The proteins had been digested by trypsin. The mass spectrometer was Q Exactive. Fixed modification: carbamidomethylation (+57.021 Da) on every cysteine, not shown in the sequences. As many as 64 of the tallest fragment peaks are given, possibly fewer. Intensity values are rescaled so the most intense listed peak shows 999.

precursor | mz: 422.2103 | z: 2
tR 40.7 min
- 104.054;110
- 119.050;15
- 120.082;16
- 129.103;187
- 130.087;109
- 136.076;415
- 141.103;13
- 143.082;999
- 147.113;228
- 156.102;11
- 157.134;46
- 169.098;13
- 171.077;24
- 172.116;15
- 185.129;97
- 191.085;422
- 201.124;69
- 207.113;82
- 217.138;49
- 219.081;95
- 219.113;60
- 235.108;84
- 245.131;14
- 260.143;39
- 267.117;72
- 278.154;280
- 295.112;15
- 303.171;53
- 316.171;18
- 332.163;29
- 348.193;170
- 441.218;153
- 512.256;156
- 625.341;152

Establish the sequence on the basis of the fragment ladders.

The neutral mass of the precursor (m/z 422.2103, 2+) is 842.406 Da.

y series, C-terminal end first, starting from the mass of water plus a proton (19.018):
y1 147.113: +128.095 = K
y2 278.154: +131.041 = M
y3 441.218: +163.064 = Y
y4 512.256: +71.038 = A
y5 625.341: +113.085 = L/I
MH+ - last y ion: 218.07 = tentatively A + M(+15.99), or M + S, order unknown

b ions in order from the N-terminus, measured from a proton (1.007):
b2 219.081: +218.074 = tentatively A + M(+15.99), or M + S, order unknown
b3 332.163: +113.082 = L/I

Putting the steps together: [218.074]LAYMK. This is not a full sequence. I and L are not distinguished.

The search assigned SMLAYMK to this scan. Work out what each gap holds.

SM weighs 218.073, for the gap of 218.074.
The peptide's calculated mass is 842.403 Da.

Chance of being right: 99%
Explained peaks:
- y1, 147.113
- y2, 278.154
- y3, 441.218
- y4, 512.256
- y5, 625.341
- b2, 219.081
- b3, 332.163
- y1-H2O, 129.103
- y1-NH3, 130.087
- y2-H2O, 260.143
- a2, 191.085
- internal-LA-CO, 157.134
- internal-LA, 185.129
- internal-AY-CO, 207.113
- internal-ML-CO, 217.138
- internal-AY, 235.108
- internal-ML, 245.131
- internal-YM-CO, 267.117
- internal-YM, 295.112
- internal-MLA, 316.171
- internal-LAY, 348.193
- immonium M, 104.054
- immonium Y, 136.076